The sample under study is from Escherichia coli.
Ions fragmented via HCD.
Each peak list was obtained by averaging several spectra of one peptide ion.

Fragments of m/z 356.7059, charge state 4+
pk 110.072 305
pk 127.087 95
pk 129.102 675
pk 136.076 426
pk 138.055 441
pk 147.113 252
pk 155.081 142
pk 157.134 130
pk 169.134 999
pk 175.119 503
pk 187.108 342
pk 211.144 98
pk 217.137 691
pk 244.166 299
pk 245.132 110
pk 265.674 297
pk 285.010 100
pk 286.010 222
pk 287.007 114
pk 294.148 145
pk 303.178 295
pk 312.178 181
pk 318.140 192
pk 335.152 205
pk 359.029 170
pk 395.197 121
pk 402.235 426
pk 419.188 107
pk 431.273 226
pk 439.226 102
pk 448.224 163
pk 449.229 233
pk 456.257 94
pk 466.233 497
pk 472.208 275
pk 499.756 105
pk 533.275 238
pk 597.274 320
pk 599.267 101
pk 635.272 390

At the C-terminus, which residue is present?
R, arginine.

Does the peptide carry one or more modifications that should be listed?
The answer is no.

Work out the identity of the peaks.
mz,ion
110.072,H immonium
175.119,y(1)
265.674,y(4)^2
303.178,y(2)
431.273,y(3)
439.226,b(8)-17^2
449.229,y(7)^2
499.756,y(8)^2

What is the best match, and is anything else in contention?
* KALLTHDDVKQR - confident, 99%

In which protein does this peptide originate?
Cytosine deaminase (codA, P25524), residues 93 to 104.